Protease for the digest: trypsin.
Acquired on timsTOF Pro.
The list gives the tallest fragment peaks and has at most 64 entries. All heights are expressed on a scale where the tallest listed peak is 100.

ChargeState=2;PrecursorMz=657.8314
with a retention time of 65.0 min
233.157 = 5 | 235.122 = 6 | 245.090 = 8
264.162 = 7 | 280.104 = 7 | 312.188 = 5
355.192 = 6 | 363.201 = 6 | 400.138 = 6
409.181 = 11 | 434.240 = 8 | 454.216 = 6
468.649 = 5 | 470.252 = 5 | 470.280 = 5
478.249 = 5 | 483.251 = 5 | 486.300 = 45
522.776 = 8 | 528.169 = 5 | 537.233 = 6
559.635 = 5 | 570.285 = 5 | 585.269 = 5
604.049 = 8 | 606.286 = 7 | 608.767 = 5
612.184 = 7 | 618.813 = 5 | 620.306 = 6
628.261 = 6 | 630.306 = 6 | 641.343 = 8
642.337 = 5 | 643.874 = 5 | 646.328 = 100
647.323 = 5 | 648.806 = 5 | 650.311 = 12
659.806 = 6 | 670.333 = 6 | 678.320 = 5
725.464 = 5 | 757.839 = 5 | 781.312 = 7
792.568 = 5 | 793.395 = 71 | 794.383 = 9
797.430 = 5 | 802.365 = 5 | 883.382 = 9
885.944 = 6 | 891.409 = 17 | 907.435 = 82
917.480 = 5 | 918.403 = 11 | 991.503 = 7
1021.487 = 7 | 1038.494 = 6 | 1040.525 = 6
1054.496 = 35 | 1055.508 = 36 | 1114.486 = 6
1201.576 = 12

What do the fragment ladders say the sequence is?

The precursor ion at m/z 657.8314 carries charge 2+, so its neutral mass is 1313.648 Da.

The y ions, taken from the C-terminus, build up from water plus a proton (19.018):
y? 486.300: +467.282 = an open gap
y? 646.328: +160.028 = C(+57.02)
y? 793.395: +147.067 = F
y? 907.435: +114.040 = N
y? 1054.496: +147.061 = F
y? 1201.576: +147.080 = F
Last y ion to MH+: 113.08 = L/I

Reading, N- to C-terminus: LFFNFC[Carbamidomethyl](467.282 Da) (unresolved stretches are given as masses). Each L may be isoleucine.

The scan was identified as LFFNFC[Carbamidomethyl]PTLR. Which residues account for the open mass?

467.282 Da is PTLR, whose residues add up to 467.286.
The peptide's calculated mass is 1313.659 Da.

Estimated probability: 99%
Assigned peaks: 312.188 [int. PTL], 409.181 [int. FFN], 454.216 [y7^2], 486.300 [y4], 646.328 [y5], 793.395 [y6], 907.435 [y7], 1054.496 [y8], 1055.508 [y8+i], 1201.576 [y9]